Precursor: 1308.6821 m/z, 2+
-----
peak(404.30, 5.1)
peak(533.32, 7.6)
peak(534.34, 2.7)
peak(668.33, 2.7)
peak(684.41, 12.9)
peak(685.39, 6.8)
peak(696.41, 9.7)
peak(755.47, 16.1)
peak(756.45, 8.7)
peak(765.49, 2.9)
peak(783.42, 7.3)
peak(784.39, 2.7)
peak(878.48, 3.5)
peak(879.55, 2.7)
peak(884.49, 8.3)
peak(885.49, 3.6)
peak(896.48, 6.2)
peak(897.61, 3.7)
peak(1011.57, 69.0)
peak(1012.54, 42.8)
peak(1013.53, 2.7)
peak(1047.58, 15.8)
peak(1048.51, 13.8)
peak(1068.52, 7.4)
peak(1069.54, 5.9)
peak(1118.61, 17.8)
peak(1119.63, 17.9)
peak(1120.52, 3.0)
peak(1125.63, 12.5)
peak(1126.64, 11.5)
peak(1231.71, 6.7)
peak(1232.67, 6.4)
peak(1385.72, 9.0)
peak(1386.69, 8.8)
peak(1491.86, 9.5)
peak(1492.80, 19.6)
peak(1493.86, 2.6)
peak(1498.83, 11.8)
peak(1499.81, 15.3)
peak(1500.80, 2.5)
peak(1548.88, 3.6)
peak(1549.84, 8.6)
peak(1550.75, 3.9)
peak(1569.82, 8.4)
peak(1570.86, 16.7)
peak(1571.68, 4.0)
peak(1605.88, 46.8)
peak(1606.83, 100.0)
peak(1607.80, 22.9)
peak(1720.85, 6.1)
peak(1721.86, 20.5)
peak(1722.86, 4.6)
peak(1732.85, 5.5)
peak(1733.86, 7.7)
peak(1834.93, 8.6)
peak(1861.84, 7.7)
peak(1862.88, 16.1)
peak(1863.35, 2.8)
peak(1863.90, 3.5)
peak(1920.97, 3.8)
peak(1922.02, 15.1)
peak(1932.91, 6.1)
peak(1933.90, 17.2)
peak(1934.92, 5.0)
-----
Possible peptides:
1. (+304.21)-VEYSLDGGPYLAYEAPVVVDR 99%
Chemical formula: C114[13C]7H183N25[15N]2O37
Theoretical neutral mass: 2615.3444 Da
Bonds covered: 14 of 20
Taxon: Streptomyces formicae
Order not fixed by the main ion series: P9-Y10, P16-R21
Matched peaks: b1+ 404.30, b2+ 533.32, b2+ isotope 534.34, a3+ 668.33, y6+ 684.41, y6+ isotope 685.39, b3+ 696.41, y7+ 755.47, y7+ isotope 756.45, b4-H2O+ 765.49, b4+ 783.42, b4+ isotope 784.39, b5-H2O+ 878.48, y8+ 884.49, y8+ isotope 885.49, b5+ 896.48, b5+ isotope 897.61, b6+ 1011.57, b6+ isotope 1012.54, y9+ 1047.58, b7+ 1068.52, b7+ isotope 1069.54, y10+ 1118.61, b8+ 1125.63, y11+ 1231.71, y11+ isotope 1232.67, b10+ 1385.72, b10+ isotope 1386.69, y13+ 1491.86, b11+ 1498.83, y14+ 1548.88, b12+ 1569.82, y15+ 1605.88, y16+ 1720.85, b13+ 1732.85, b14+ 1861.84, y18+ 1920.97, b15+ 1932.91

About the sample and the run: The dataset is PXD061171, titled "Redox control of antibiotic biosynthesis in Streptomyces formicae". Organism of origin: Streptomyces formicae. Sample conditions: material: whole-cell biomass; medium: SFM agar; time: 5 days growth. The peptides come from proteins digested with trypsin. Recorded with CID fragmentation (instrument: Orbitrap Eclipse). Low-resolution MS/MS; allow 0.5 m/z on fragment masses.